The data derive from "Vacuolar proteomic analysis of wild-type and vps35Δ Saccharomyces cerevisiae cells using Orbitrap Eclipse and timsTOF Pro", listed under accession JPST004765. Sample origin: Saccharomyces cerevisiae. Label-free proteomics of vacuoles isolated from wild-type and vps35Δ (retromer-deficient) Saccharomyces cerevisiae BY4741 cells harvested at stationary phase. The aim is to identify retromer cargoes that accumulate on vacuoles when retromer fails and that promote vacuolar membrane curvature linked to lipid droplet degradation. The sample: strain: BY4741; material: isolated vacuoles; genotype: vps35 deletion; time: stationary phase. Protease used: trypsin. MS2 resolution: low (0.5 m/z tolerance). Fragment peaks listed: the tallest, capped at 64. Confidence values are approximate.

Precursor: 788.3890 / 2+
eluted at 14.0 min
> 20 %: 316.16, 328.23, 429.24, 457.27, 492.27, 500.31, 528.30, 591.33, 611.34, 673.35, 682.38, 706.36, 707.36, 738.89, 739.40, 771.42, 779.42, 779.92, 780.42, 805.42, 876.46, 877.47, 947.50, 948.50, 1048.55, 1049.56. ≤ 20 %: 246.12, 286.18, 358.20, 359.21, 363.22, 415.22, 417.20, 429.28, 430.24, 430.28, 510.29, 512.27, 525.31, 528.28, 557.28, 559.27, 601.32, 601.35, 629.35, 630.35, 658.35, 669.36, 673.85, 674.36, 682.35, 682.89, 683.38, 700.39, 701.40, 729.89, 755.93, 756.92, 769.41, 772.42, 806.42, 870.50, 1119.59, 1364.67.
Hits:
- VLDEATAAVDVETDK (0.99)
Chemical formula: C66H110N16O28; Monoisotopic mass: 1574.7675 Da; Mass error: -2.6 ppm; Protein: Metal resistance protein YCF1 (YCF1, P39109); Observed mass: 1574.763 Da; Order taken from the database: L2-D3, T13-K15
Fragment matches: {"363.22": "y3", "492.27": "y4", "591.33": "y5", "706.36": "y6", "805.42": "y7", "876.46": "y8", "947.50": "y9", "1048.55": "y10", "1119.59": "y11", "738.89": "y14++", "328.23": "b3", "457.27": "b4", "528.30": "b5", "629.35": "b6", "700.39": "b7", "771.42": "b8", "870.50": "b9", "510.29": "b5-H2O", "611.34": "b6-H2O", "429.24": "a4", "500.31": "a5", "601.32": "a6", "682.35": "b7-H2O or y13++", "779.42": "precursor-H2O++", "707.36": "y6 isotope", "806.42": "y7 isotope", "877.47": "y8 isotope", "948.50": "y9 isotope", "1049.56": "y10 isotope"}